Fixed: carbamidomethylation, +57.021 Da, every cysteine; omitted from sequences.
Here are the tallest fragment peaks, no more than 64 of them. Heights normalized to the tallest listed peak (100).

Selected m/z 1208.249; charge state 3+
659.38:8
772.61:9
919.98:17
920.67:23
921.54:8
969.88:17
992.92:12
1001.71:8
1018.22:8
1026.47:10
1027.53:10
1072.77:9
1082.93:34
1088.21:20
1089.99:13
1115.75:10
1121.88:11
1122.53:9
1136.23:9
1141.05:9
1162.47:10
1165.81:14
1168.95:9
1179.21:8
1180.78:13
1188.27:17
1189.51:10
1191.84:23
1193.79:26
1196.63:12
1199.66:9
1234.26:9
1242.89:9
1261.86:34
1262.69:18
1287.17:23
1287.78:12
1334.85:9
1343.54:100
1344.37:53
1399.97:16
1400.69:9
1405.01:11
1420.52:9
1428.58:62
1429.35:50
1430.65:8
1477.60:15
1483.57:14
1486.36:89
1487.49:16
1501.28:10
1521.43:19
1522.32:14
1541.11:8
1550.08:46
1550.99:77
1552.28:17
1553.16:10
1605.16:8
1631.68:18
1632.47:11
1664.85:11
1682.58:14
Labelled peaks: y6 = 659.38; y7 = 772.61; y17++ = 919.98; y18++ = 969.88; y9 = 1001.71; y19++ = 1026.47; y10 = 1072.77; y20++ = 1082.93; y30+++ = 1088.21; y31+++ = 1121.88; b21++ = 1162.47; y23++ = 1261.86; y24++ = 1343.54; y25++ = 1399.97; y26++ = 1428.58; y28++ = 1521.43; y29++ = 1550.08; y30++ = 1631.68
Matches:
1. EMTYGADGIYNEDLLVSHINSDLANDLGNLLSR (confident)
Modified residues: none; Formula: C155H244N42O56S; Monoisotopic mass: 3621.7257 Da; Bonds covered: 17 of 32; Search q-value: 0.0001; Neutral mass: 3621.725 Da

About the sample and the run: The biological material was derived from Eubacterium limosum. Cells lysed (RIPA, urea/thiourea), TCA precipitated, reduced, alkylated, trypsin digested; online 2D LC (high-pH C18 in 8 fractions, then low-pH C18) on Orbitrap Fusion, data-dependent MS/MS. Experimental condition: strain: ATCC 8486; genome: CP019962.1; material: cells; treatment: gamma-butyrobetaine as growth substrate; dose: 50 mM; medium: defined anaerobic low salt medium. Digestion was done with trypsin. Instrument = Orbitrap Fusion. The fragment scans are low resolution (about ±0.5 m/z).